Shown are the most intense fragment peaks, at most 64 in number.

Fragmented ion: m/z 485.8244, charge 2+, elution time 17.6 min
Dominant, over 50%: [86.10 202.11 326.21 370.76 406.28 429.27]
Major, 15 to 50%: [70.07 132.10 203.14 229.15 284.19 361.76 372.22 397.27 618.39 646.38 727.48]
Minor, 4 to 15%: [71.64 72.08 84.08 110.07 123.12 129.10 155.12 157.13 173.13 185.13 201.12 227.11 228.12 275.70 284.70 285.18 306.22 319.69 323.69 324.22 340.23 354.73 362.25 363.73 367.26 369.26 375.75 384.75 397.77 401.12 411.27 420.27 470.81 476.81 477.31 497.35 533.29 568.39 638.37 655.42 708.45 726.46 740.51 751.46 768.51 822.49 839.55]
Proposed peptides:
  RVIKASIAI (confident, 98%)
Modifications: none
Theoretical neutral mass: 969.6335 Da
Precursor mass error: +0.8 ppm
From protein: Zinc finger CCHC-type and RNA-binding motif-containing protein 1 (ZCRB1, Q8TBF4)
Location: 79-87
Stretches of unproven order: R1-I3
What each peak is: {"72.08": "imm(V)", "84.08": "imm(K-NH3)", "86.10": "imm(L/I)", "132.10": "y1+", "185.13": "y2-H2O+", "203.14": "y2+", "275.70": "b5-H2O++", "284.70": "b5++", "369.26": "b3+", "375.75": "b7-H2O++", "384.75": "b7++", "411.27": "b8-H2O++", "420.27": "b8++", "476.81": "precursor-H2O++", "477.31": "precursor-NH3++", "497.35": "b4+", "568.39": "b5+", "655.42": "b6+", "740.51": "a7+", "768.51": "b7+", "839.55": "b8+"}

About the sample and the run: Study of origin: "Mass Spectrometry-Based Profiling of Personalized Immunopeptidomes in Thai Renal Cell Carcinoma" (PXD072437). Species of origin: Homo sapiens. Sample details: material: kidney tumour tissue; clinical group: renal cell carcinoma; extract: HLA class I immunopeptides (W6/32 immunoprecipitation); fraction: 3. Which protease was used? None; the peptides were measured undigested. MS/MS acquired on Q Exactive HF.